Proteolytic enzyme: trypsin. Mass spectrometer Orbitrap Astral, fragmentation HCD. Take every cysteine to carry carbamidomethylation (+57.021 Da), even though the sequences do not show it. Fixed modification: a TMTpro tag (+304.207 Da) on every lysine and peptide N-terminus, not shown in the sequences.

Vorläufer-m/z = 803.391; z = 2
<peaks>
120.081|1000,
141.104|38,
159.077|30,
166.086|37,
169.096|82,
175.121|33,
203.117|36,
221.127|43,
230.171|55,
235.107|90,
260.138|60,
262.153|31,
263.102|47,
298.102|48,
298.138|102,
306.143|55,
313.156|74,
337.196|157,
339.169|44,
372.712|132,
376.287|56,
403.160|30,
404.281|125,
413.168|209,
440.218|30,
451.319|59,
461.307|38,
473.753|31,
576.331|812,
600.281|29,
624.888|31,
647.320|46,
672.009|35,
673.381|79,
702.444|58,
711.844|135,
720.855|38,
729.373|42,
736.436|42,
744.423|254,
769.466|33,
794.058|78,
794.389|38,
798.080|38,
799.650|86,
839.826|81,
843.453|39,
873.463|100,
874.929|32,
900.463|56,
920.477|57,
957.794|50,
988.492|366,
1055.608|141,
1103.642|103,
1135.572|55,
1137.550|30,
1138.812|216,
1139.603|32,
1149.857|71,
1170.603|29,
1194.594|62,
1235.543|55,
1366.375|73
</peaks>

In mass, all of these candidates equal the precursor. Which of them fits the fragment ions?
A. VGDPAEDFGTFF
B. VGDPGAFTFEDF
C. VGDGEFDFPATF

A, sequence VGDPAEDFGTFF. b and y ion matches: 10 for A, 5 for B and 4 for C.

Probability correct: 99%
Peak assignments:
m/z 166.086: y1 +F
m/z 313.156: y2 +F
m/z 404.281: b1 +V
m/z 461.307: b2 +G
m/z 576.331: b3 +D
m/z 673.381: b4 +P
m/z 744.423: b5 +A
m/z 873.463: b6 +E
m/z 988.492: b7 +D
m/z 1135.572: b8 +F
m/z 600.281: y5-H2O
m/z 376.287: a1
m/z 794.389: precursor-H2O²⁺
m/z 141.104: int PA-CO
m/z 159.077: int GT
m/z 169.096: int PA
m/z 235.107: int DF-CO
m/z 263.102: int DF
m/z 298.138: int PAE
m/z 306.143: int FGT
m/z 413.168: int DPAE
m/z 120.081: Imm-F